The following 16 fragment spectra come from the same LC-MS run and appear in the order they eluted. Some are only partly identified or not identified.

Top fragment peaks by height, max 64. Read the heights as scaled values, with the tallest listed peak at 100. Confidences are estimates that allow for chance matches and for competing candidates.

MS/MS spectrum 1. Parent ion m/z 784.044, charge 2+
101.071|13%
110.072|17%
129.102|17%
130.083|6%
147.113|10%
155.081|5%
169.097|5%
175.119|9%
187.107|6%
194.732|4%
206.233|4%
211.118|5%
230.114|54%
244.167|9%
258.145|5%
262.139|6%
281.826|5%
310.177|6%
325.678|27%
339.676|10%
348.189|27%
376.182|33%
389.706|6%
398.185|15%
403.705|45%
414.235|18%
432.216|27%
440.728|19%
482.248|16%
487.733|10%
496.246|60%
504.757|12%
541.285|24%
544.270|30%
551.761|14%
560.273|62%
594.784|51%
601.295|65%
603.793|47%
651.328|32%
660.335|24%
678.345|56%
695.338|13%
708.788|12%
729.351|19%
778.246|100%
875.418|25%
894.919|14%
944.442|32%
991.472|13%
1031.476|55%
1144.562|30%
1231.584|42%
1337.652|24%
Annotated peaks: no ion series assigned
Sequences that fit: no peptide assigned

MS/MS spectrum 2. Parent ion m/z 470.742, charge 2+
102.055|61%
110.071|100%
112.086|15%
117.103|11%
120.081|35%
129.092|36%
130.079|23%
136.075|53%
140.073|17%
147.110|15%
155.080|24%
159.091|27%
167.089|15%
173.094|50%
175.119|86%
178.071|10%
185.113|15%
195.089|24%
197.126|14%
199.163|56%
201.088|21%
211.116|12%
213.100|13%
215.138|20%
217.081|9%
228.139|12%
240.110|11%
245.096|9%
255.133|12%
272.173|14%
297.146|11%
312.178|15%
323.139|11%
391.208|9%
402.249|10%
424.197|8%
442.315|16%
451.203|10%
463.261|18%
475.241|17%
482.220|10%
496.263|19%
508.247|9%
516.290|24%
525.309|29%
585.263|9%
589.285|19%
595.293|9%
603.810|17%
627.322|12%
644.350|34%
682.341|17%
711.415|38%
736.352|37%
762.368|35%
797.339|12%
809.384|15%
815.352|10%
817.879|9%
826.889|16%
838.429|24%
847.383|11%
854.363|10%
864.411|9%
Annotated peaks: no ion series assigned
Sequences that fit: not identified

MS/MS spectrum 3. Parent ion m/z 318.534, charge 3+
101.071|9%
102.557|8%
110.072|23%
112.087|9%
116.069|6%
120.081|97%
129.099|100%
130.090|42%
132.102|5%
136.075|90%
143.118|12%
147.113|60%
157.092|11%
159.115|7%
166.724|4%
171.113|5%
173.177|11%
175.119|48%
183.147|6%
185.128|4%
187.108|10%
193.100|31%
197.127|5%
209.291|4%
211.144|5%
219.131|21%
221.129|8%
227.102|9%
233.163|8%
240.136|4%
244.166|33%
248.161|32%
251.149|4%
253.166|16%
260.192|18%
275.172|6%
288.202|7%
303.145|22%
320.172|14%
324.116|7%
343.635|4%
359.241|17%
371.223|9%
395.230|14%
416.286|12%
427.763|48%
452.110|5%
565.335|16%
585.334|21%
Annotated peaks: imm. R-NH3 = 112.087; y1 = 175.119; y3 = 359.241; y6++ = 371.223; y7++ = 427.763; y5 = 585.334
Sequences that fit:
* VLRPELAR | 0.90

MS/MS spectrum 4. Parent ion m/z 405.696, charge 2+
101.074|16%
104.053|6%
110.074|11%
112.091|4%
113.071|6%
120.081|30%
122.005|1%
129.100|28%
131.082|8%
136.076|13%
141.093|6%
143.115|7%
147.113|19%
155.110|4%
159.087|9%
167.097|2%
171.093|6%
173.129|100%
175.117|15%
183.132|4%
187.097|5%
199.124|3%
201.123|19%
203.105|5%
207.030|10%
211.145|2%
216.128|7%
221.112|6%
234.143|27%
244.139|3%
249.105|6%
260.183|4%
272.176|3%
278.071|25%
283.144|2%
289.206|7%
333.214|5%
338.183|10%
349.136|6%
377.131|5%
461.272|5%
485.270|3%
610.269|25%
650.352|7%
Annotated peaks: y1 = 147.113; a2 = 173.129; b2 = 201.123; y2 = 234.143; y3 = 333.214; int. VC(mmts)GA = 377.131; y5 = 461.272; y6 = 610.269
Sequences that fit:
* TVC(mmts)GAVSK | 0.80

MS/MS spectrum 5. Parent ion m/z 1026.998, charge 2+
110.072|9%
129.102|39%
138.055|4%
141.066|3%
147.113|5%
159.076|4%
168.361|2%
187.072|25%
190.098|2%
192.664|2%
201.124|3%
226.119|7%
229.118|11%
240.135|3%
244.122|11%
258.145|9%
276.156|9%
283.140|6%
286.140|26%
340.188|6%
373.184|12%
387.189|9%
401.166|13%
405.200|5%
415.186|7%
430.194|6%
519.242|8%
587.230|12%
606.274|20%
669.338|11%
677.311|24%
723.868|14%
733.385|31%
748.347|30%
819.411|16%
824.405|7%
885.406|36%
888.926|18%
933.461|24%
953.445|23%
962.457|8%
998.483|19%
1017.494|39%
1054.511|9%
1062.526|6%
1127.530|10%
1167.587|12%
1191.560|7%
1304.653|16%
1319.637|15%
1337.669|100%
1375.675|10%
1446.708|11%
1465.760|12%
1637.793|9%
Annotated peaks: imm. H = 110.072; y1-H2O = 129.102; y1 = 147.113; a2 = 159.076; b2 = 187.072; int. EV-CO = 201.124; int. EV = 229.118; a3 = 258.145; y2 = 276.156; b3 = 286.140; int. PLE = 340.188; y3-H2O = 387.189; int. VEGD = 401.166; y3 = 405.200; b4 = 415.186; int. EGDK = 430.194; y4 = 519.242; b6 = 587.230; y5 = 606.274; y12++ = 669.338; y6 = 677.311; b14++ = 723.868; y13++ = 733.385; y7 = 748.347; y15++ = 819.411; b16++ = 824.405; y8 = 885.406; b17++ = 888.926; y17++ = 933.461; b18++ = 953.445; y9 = 998.483; precursor-H2O++ = 1017.494; b10 = 1054.511; y10 = 1127.530; b11 = 1167.587; b12 = 1304.653; y12 = 1337.669; b13 = 1375.675; b14 = 1446.708; y13 = 1465.760; y15 = 1637.793
Sequences that fit:
* GEVEGDKPLEIHAASNEEK with an M+1 precursor | 0.90

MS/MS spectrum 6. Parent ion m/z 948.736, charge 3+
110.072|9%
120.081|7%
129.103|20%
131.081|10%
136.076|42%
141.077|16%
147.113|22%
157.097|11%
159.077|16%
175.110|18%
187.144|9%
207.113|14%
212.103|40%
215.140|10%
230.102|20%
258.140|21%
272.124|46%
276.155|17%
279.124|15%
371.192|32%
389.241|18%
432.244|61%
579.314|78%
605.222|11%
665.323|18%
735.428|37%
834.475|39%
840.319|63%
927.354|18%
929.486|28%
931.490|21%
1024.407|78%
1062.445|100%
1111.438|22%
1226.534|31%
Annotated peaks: imm. H = 110.072; y1-H2O = 129.103; a2 = 131.081; imm. Y = 136.076; y1 = 147.113; b2 = 159.077; b3-H2O = 212.103; int. SSP = 272.124; b6-NH3 = 605.222; int. PTSHLE = 665.323; y8 = 840.319; y9 = 927.354; y10 = 1024.407; y21++ = 1062.445; y11 = 1111.438
Sequences that fit:
* ASAYDNVPTSHLESSSSSPSPASSC(mmts)SDK | 0.90

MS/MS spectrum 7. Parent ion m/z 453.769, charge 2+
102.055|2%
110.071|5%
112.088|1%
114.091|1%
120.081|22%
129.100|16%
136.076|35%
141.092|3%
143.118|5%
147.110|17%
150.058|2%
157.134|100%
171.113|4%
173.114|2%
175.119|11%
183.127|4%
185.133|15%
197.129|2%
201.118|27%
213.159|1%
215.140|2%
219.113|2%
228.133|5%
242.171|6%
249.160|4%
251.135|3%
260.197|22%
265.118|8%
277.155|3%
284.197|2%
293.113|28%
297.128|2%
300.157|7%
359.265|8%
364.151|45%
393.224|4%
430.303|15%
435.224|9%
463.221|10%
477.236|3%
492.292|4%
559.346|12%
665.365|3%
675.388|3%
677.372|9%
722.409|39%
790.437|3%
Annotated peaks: imm. E = 102.055; imm. Y = 136.076; int. AV-CO = 143.118; a2 = 157.134; int. AV = 171.113; int. VL = 213.159; int. IY-CO = 249.160; y2 = 260.197; int. YE-CO = 265.118; int. IY = 277.155; int. AVL = 284.197; int. YE = 293.113; int. EAV = 300.157; y3 = 359.265; int. YEA = 364.151; y4 = 430.303; int. YEAV = 463.221; b4 = 477.236; y5 = 559.346; y6 = 722.409
Sequences that fit:
* AIYEAVLK | 0.90

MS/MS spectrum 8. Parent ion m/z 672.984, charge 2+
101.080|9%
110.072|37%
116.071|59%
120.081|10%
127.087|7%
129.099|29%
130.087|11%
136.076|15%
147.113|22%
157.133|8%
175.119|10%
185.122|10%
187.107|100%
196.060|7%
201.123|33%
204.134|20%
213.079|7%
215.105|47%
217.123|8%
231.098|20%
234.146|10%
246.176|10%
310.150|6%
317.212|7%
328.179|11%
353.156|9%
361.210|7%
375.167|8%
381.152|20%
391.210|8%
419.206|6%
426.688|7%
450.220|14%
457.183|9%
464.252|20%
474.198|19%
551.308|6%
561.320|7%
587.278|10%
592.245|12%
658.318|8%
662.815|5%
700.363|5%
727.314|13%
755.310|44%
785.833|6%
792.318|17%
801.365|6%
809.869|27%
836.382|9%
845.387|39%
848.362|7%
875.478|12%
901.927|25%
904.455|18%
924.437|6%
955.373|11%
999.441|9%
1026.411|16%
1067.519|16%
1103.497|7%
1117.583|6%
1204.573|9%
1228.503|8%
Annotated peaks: no ion series assigned
Sequences that fit: no peptide assigned
Some peaks fit a peptide that may have been co-isolated: DVLAGNDQHYGFLHSESK [z=3] - y1 = 147.113; b2 = 215.105; y2 = 234.146; y4 = 450.220; y5 = 587.278; y6 = 700.363; y8 = 904.455; y9 = 1067.519; y10 = 1204.573

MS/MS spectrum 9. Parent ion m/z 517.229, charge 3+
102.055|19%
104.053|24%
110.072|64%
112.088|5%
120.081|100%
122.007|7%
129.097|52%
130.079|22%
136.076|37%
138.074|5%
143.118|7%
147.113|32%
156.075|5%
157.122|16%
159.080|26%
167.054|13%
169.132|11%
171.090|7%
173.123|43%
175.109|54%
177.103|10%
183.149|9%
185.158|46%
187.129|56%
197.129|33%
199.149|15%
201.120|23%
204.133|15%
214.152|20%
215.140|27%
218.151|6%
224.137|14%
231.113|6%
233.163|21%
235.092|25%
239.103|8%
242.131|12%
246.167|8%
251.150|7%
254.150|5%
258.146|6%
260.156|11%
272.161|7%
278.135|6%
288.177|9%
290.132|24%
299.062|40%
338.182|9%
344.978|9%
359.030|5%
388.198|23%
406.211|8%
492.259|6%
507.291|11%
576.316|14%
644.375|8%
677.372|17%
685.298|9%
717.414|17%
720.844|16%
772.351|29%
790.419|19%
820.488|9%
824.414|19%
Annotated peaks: no ion series assigned
Sequences that fit: no peptide assigned

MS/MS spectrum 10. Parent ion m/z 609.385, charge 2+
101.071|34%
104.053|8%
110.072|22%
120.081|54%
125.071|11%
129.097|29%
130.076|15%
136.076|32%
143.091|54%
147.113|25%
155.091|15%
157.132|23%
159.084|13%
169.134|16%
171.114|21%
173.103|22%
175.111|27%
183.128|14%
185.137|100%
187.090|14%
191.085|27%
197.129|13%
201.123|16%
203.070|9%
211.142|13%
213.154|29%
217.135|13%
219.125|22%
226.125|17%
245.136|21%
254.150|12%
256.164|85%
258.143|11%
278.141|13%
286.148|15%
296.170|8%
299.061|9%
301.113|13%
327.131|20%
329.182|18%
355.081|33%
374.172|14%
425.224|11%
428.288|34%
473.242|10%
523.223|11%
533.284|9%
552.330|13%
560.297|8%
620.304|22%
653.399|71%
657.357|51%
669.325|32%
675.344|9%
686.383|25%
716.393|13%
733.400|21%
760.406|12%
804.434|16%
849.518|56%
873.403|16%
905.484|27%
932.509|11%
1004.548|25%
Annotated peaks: imm. Q = 101.071; y1 = 147.113; a2 = 157.132; y2-NH3 = 201.123; b3 = 256.164; y4 = 428.288; y6 = 653.399; y8 = 849.518
Sequences that fit:
* LAALPVPQPLAK | 0.65
Probably mixed in: LVVTALSPNFR [z=2] - y4 = 533.284; y6 = 733.400; y7 = 804.434; y8 = 905.484; y9 = 1004.548

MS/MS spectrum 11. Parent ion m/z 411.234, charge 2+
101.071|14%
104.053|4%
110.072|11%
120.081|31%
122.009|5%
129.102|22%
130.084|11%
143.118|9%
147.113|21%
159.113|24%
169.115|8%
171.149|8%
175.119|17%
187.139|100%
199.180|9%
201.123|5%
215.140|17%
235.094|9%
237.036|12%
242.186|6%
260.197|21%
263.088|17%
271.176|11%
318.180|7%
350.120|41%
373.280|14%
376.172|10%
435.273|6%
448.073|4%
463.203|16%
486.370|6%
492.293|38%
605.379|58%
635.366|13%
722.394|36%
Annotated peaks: y1-H2O = 129.102; y1-NH3 = 130.084; y1 = 147.113; a2 = 159.113; y2-H2O = 242.186; y2 = 260.197; y5++ = 318.180; int. SC(mmts)L = 350.120; y3 = 373.280; int. C(mmts)LL = 376.172; int. SC(mmts)LL = 463.203; y5 = 635.366; y6 = 722.394
Sequences that fit:
* VSC(mmts)LLLK | 0.95

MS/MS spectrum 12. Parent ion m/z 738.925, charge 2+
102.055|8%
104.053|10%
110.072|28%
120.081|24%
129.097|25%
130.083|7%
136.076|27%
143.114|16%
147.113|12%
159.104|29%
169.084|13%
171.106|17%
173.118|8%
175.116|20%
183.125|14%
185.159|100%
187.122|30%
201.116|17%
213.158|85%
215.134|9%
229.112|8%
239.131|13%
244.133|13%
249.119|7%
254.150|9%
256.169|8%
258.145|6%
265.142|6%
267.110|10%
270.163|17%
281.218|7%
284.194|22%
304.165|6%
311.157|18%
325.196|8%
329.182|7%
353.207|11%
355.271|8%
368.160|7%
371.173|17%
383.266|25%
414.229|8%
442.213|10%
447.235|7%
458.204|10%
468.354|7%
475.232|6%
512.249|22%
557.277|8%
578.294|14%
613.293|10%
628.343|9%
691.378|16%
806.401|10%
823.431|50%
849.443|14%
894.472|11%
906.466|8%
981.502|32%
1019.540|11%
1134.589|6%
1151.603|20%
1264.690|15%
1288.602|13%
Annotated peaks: no ion series assigned
Sequences that fit: no confident match

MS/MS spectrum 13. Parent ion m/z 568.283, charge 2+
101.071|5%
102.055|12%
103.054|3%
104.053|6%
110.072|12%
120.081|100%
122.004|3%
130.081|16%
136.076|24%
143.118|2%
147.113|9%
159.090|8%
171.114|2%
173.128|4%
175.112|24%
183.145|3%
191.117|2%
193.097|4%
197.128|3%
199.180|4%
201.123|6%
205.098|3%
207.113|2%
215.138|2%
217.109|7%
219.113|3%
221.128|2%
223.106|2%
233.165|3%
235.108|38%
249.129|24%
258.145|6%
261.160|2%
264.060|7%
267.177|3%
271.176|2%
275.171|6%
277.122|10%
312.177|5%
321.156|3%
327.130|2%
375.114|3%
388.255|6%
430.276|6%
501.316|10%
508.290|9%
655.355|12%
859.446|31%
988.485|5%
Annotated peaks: imm. E = 102.055; imm. F = 120.081; imm. Y = 136.076; int. GL-CO = 143.118; int. GL = 171.114; int. GF = 205.098; b2 = 277.122; y2-NH3 = 321.156; y4 = 508.290; y5 = 655.355; y7 = 859.446; y8 = 988.485
Sequences that fit:
* FEGFFGLYR | 0.60

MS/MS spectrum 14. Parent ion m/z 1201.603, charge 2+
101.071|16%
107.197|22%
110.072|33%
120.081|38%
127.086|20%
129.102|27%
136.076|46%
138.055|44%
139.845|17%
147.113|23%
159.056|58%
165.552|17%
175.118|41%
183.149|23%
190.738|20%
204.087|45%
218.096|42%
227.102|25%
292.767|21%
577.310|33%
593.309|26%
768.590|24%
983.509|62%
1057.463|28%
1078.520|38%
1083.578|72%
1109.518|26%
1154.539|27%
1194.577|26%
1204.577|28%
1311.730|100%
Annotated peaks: no ion series assigned
Sequences that fit: no peptide assigned

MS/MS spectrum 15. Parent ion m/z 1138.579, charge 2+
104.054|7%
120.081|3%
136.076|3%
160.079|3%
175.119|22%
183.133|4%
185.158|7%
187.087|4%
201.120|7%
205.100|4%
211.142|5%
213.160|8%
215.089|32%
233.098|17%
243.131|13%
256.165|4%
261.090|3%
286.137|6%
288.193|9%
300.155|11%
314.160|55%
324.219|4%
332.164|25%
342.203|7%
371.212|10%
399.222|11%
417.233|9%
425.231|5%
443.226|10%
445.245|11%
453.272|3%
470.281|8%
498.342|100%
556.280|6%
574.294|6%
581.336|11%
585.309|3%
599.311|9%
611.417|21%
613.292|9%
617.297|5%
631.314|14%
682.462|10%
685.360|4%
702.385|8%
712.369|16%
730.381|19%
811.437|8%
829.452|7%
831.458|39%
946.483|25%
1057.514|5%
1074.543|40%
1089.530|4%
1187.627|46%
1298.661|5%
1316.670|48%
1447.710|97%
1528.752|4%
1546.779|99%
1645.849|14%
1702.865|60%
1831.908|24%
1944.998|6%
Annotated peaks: no ion series assigned
Sequences that fit: unassigned

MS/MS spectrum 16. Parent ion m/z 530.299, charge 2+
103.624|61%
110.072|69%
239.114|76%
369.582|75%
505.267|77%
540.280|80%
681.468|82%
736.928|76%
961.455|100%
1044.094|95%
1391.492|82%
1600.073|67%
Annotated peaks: no ion series assigned
Sequences that fit: no peptide assigned

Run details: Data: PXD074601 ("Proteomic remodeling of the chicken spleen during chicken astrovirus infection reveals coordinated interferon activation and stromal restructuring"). Derived from Gallus gallus. The study asks how chicken astrovirus infection, linked to white chick syndrome, changes the spleen proteome. Twenty-one-day-old specific-pathogen-free White Leghorn chickens were orally infected with the virus or given PBS, and spleens taken 4 days later were compared by label-free quantitative proteomics and integrated with earlier RNA-seq data. Sample details: strain: specific-pathogen-free White Leghorn; material: spleen; time: 4 days post-infection. Peptides were generated by digestion with trypsin. Run on Q Exactive.